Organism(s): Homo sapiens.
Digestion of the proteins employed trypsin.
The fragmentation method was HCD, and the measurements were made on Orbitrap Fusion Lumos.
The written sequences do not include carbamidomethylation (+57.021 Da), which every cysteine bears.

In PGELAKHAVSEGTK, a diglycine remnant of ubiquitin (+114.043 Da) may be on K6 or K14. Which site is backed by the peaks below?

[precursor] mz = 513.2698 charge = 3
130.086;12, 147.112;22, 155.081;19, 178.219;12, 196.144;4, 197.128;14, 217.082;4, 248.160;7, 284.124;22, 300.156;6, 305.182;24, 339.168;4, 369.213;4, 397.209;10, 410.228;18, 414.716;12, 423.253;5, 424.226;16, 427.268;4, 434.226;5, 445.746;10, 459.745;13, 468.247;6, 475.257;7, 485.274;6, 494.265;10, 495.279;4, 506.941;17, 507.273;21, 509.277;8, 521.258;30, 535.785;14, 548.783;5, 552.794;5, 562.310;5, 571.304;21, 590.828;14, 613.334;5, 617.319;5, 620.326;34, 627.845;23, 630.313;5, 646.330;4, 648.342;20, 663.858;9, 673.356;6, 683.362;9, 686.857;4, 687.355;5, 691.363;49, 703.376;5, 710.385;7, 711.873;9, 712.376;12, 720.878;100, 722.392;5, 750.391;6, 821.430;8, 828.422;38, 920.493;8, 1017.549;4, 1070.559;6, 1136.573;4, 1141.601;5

There is a fit between y6 at 620.326, y7 at 691.363 and y8 at 828.422 and K6, and none between y6 at 620.326, y7 at 691.363 and y8 at 828.422 and K14. Localized to K6: PGELAK[GG]HAVSEGTK.

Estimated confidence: secure, 99%
Annotation: 720.88 (y13^2); 691.36 (y7); 828.42 (y8); 620.33 (y6); 521.26 (y5); 305.18 (y3); 627.85 (y11^2); 284.12 (b3); 147.11 (y1); 571.30 (y10^2); 507.27 (parent-18^3); 155.08 (b2); 424.23 (b7^2); 535.79 (y9^2); 459.75 (b8^2); 130.09 (y1-17); 414.72 (y8^2); 712.38 (y13-18^2 13C); 397.21 (b4); 711.87 (y13-18^2); 683.36 (y12-18^2); 509.28 (b9^2); 710.39 (b6); 248.16 (y2); 1070.56 (y9); 300.16 (internal GEL); 673.36 (y7-18); 468.25 (b5); 434.23 (y4); 1141.60 (y10); 617.32 (b11^2); 552.79 (b10^2); 369.21 (a4); 427.27 (internal LAK[GG]); 1017.55 (b9); 217.08 (internal SE)